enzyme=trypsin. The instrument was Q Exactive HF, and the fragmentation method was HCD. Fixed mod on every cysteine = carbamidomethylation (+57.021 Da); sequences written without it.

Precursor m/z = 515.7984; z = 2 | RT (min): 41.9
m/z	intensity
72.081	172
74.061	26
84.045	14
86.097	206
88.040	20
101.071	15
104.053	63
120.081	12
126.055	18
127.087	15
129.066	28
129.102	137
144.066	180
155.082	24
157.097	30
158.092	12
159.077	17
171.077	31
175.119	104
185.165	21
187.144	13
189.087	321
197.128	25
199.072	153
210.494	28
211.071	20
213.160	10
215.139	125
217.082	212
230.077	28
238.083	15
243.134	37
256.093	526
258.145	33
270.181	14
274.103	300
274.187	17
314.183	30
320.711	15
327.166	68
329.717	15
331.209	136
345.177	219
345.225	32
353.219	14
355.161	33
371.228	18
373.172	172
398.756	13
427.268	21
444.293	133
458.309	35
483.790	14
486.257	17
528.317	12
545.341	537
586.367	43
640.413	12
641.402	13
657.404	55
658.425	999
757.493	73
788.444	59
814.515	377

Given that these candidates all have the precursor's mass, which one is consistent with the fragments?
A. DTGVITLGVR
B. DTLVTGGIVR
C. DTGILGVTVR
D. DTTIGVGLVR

It is A, DTGVITLGVR.

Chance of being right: 99%
What each peak is: 72.081 [Imm-V], 74.061 [Imm-T], 86.097 [Imm-L/I], 88.040 [a1], 129.102 [internal-GV-CO], 157.097 [internal-GV], 158.092 [y1-NH3], 159.077 [internal-TG], 175.119 [y1], 185.165 [internal-VI-CO], 187.144 [internal-IT-CO], 189.087 [a2], 197.128 [internal-IT-H2O], 199.072 [b2-H2O], 213.160 [internal-VI], 215.139 [internal-IT], 217.082 [b2], 256.093 [b3-H2O], 258.145 [internal-TGV], 270.181 [internal-GVI], 274.103 [b3], 274.187 [y2], 314.183 [y3-NH3], 320.711 [y6-H2O^2], 329.717 [y6^2], 331.209 [y3], 345.177 [a4], 355.161 [b4-H2O], 371.228 [internal-TGVI], 373.172 [b4], 398.756 [y8-H2O^2], 427.268 [y4-NH3], 444.293 [y4], 486.257 [b5], 528.317 [y5-NH3], 545.341 [y5], 640.413 [y6-H2O], 641.402 [y6-NH3], 658.425 [y6], 757.493 [y7], 814.515 [y8]